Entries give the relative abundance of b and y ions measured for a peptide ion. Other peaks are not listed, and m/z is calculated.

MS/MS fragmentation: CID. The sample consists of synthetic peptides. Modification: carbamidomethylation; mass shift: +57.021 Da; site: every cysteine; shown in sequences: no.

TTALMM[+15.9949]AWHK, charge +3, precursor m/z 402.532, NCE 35
203.103 <10> [b2] 466.728 <6> [y7 2+] 470.251 <3> [y3] 502.246 <100> [y8 2+] 552.770 <14> [y9 2+]

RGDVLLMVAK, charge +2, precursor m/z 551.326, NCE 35
218.150 <30> [y2] 317.218 <13> [y3] 327.700 <5> [b6 2+] 329.157 <18> [b3] 393.221 <15> [b7 2+]
428.225 <4> [b4] 442.755 <16> [b8 2+] 448.259 <12> [y4] 478.273 <2> [b9 2+] 541.309 <16> [b5]
561.343 <4> [y5] 654.393 <55> [b6] 674.427 <2> [y6] 773.495 <20> [y7] 785.434 <100> [b7]
884.502 <97> [b8] 945.544 <6> [y9] 955.539 <75> [b9]

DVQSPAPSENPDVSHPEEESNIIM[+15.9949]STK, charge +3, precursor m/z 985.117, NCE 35
343.161 <3> [b3] 430.193 <8> [b4] 598.283 <4> [b6] 809.375 <2> [y14 2+] 858.909 <2> [y15 2+]
909.471 <3> [y8] 911.411 <1> [b9] 964.949 <6> [y17 2+] 1021.970 <6> [y18 2+] 1022.940 <2> [b19 2+]
1086.492 <3> [y19 2+] 1130.008 <1> [y20 2+] 1178.534 <54> [y21 2+] 1180.020 <19> [b22 2+] 1214.053 <8> [y22 2+]
1262.579 <100> [y23 2+] 1306.095 <32> [y24 2+] 1393.651 <1> [y12]